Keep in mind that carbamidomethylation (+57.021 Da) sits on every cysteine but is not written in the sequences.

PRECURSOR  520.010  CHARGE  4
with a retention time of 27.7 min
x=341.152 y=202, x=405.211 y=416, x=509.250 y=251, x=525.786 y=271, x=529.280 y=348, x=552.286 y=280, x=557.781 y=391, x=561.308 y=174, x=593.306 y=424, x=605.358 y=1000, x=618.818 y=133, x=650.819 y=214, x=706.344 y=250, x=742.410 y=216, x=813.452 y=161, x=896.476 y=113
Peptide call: IYQFPQDAGPM(ox)AHPVRPH [medium]; IYQFPQDAGP(ox)MAHPVRPH [very low]
Same sequence; the site is what is uncertain.
Peaks accounted for, taking the likeliest candidate: {"b3": 405.211, "y14³⁺": 509.250, "y10-CH4SO²⁺": 525.786, "y9²⁺": 529.280, "b4": 552.286, "y10²⁺": 557.781, "y11-CH4SO²⁺": 561.308, "y11²⁺": 593.306, "y5": 605.358, "y12-CH4SO²⁺": 618.818, "y12²⁺": 650.819, "y13-NH3²⁺": 706.344, "y6": 742.410, "y7": 813.452}

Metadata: The specimen is from Arabidopsis thaliana. The study asks how loss of ABC1 atypical kinases changes the protein composition of chloroplast plastoglobules and thylakoids in Arabidopsis. Wild type and null mutants abc1k1, abc1k3 and abc1k6 were grown on soil, and plastoglobule and thylakoid proteins were separated on two gels (biological replicates). Each lane was cut into gel slices and analysed by label-free LC-MS/MS. Sample conditions: strain: Col-0; time: 2.5 weeks growth; medium: soil, 16 hour photoperiod. Digestion protease: trypsin. Run on Q Exactive.